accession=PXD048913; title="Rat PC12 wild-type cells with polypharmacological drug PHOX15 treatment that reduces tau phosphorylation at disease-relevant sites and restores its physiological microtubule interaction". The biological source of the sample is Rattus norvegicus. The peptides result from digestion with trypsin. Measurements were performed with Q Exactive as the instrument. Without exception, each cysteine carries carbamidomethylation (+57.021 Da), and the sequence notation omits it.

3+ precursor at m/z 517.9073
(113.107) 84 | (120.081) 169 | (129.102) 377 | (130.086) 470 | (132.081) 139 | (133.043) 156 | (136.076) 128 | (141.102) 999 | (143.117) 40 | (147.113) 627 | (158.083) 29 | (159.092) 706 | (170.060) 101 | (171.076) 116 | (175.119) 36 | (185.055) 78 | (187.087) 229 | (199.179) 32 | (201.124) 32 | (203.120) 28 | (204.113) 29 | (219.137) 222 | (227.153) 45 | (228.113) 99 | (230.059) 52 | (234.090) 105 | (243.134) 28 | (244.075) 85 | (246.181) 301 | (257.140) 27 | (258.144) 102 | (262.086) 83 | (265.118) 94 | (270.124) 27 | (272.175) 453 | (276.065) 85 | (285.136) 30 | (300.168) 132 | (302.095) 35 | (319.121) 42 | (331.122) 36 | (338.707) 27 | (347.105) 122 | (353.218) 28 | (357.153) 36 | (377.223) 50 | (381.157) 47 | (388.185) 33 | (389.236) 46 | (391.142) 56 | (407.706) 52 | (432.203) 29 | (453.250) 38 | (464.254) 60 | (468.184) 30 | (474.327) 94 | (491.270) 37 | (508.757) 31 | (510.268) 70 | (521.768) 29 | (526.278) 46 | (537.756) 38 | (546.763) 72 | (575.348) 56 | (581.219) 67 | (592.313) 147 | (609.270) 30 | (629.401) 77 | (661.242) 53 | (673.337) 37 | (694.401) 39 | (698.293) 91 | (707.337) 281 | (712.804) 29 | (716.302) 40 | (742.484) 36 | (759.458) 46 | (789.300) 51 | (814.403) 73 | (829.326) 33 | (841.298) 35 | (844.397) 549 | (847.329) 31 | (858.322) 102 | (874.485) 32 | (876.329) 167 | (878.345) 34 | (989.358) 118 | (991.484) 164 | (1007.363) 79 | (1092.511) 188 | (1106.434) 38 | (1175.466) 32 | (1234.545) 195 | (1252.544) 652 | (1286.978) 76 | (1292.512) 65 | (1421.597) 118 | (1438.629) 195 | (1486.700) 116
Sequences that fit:
1. LWCTFHDQSMVK (99%)
Molecular formula: C69H102N18O19S2 | Calculated monoisotopic mass: 1550.7010 Da | Matched intensity: 54% | Bond coverage: 11 of 11 | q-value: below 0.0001 | Residues the ladder does not order: none
Fragment ions: {"imm(F)": 120.081, "y(1)-H2O": 129.102, "y(1)-NH3": 130.086, "imm(C(cam))": 133.043, "y(1)": 147.113, "imm(W)": 159.092, "CT-CO internal": 234.090, "CT-H2O internal": 244.075, "y(2)": 246.181, "FH-CO internal": 257.140, "CT internal": 262.086, "a(2)": 272.175, "FH internal": 285.136, "b(2)": 300.168, "y(3)": 377.223, "a(3)": 432.203, "y(4)": 464.254, "HDQS internal": 468.184, "y(9)-H2O^2+": 537.756, "y(9)^2+": 546.763, "y(5)": 592.313, "y(6)": 707.337, "y(7)": 844.397, "y(8)": 991.484, "y(9)": 1092.511, "y(10)-H2O": 1234.545, "y(10)": 1252.544, "y(11)-NH3": 1421.597, "y(11)": 1438.629}